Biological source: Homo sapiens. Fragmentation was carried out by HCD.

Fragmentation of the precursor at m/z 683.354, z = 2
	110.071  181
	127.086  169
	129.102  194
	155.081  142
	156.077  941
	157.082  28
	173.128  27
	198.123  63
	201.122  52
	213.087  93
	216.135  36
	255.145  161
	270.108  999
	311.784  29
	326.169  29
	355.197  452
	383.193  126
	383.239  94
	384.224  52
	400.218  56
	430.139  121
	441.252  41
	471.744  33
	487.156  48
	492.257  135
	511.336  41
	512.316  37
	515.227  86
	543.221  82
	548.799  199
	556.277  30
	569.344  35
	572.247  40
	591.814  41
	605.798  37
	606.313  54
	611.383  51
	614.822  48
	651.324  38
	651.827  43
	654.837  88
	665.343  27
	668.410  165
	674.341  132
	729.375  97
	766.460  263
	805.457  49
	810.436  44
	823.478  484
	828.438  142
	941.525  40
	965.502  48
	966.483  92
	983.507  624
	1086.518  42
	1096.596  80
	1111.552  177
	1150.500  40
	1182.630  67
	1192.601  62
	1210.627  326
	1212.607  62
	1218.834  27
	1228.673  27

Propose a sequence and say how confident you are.
GPDIC(+57.02)GPGTKKVH
Estimated probability: 90%

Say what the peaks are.
- 156.077: y1
- 255.145: y2
- 383.239: y3
- 511.336: y4
- 766.460: y7
- 823.478: y8
- 983.507: y9
- 492.257: y9^2
- 1096.596: y10
- 548.799: y10^2
- 606.313: y11^2
- 654.837: y12^2
- 155.081: b2
- 270.108: b3
- 383.193: b4
- 543.221: b5
- 1111.552: b11
- 556.277: b11^2
- 1210.627: b12
- 965.502: y9-H2O
- 966.483: y9-NH3
- 1192.601: b12-H2O
- 127.086: a2
- 355.197: a4
- 515.227: a5
- 1182.630: a12
- 674.341: precursor-H2O^2
- 213.087: PD internal
- 326.169: PDI internal
- 384.224: PGTK internal
- 512.316: PGTKK internal
- 611.383: PGTKKV internal
- 110.071: H immonium
- 157.082: y1 isotope

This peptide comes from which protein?
Calreticulin (CALR, P27797), residues 133 to 145.